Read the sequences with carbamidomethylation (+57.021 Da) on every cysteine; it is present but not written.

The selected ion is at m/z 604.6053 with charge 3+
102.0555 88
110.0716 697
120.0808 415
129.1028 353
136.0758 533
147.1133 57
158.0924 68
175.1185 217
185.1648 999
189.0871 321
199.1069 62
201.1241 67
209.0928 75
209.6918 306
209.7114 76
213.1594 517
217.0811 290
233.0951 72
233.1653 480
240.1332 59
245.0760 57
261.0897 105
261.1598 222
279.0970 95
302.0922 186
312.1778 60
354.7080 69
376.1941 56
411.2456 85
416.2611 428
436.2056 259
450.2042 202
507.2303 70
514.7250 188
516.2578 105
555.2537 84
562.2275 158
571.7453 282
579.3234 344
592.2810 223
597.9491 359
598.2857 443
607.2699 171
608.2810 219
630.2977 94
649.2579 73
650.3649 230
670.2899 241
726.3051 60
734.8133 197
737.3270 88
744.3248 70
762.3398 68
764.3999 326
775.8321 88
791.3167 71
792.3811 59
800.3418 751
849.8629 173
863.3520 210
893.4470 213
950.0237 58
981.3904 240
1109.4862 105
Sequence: IVMETEKDEETMNSR (90%)
Modified residues: none
Molecular formula: C72H122N20O30S2
Precursor error: -7.5 ppm
Explained intensity: 32%
Backbone bonds with an ion: 12 of 14
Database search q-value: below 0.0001
Measured neutral mass: 1810.794 Da
Peak labels:
  102.0555 imm E
  158.0924 y(1)-NH3
  175.1185 y(1)
  185.1648 a(2)
  213.1594 b(2)
  376.1941 y(3)
  507.2303 y(4)
  555.2537 y(9)^2
  608.2810 y(5)
  670.2899 y(11)^2
  726.3051 y(12)-NH3^2
  734.8133 y(12)^2
  737.3270 y(6)
  775.8321 b(13)^2
  791.3167 y(13)-H2O^2
  800.3418 y(13)^2
  849.8629 y(14)^2
  981.3904 y(8)
  1109.4862 y(9)

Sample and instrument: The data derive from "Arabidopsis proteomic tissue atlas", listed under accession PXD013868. Source organism: Arabidopsis thaliana. The proteins were cleaved with trypsin. Instrument = Q Exactive HF; fragmentation = HCD.